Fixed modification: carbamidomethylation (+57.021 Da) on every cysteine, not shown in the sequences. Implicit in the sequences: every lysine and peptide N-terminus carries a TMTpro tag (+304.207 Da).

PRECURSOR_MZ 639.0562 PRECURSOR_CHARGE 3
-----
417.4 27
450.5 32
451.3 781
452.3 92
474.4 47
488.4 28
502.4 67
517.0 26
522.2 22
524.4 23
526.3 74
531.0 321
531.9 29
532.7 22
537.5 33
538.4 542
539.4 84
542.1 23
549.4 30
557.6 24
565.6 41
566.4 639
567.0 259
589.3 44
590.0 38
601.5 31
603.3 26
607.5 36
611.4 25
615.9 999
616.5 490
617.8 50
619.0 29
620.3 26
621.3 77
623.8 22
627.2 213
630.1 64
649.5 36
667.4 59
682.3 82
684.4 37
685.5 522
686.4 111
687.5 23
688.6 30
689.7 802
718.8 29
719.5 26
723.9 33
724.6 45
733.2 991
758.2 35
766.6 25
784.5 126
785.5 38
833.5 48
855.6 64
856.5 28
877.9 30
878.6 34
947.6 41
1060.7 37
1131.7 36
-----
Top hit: TLNSINIAVFSK
Confidence: 99%
Elemental formula: C75[13C]14H149N17[15N]4O24 | Calculated mass: 1914.1435 Da | Error: +1.7 ppm | Matched intensity: 73% | Cleavages seen: 7 of 11 | Protein match: Afamin (Afm, P36953) | Protein positions: 234-245 | Protein's organism: Rattus norvegicus | Measured neutral mass: 1914.147 Da | Residues whose order the peaks leave open: T1-I5
Peaks accounted for: 451.3 = y1, 452.3 = y1 isotope, 531.0 = b7++, 538.4 = y2, 539.4 = y2 isotope, 566.4 = b8++, 615.9 = b9++, 667.4 = y3-H2O, 685.5 = y3, 686.4 = y3 isotope, 689.7 = b10++, 733.2 = b11++, 766.6 = y4-H2O, 784.5 = y4, 785.5 = y4 isotope, 833.5 = b5, 855.6 = y5, 856.5 = y5 isotope, 947.6 = b6, 1060.7 = b7, 1131.7 = b8

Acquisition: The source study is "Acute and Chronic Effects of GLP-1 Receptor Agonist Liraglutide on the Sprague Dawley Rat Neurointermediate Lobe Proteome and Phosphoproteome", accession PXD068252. Species of origin: Rattus norvegicus. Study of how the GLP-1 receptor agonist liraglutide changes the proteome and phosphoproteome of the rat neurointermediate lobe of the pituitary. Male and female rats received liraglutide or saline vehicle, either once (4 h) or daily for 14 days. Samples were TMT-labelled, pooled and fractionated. The digestion used trypsin. The peptide ions were fragmented by CID; the mass spectrometer was Orbitrap Fusion Lumos. Fragment masses are of low resolution, good to about 0.5 m/z.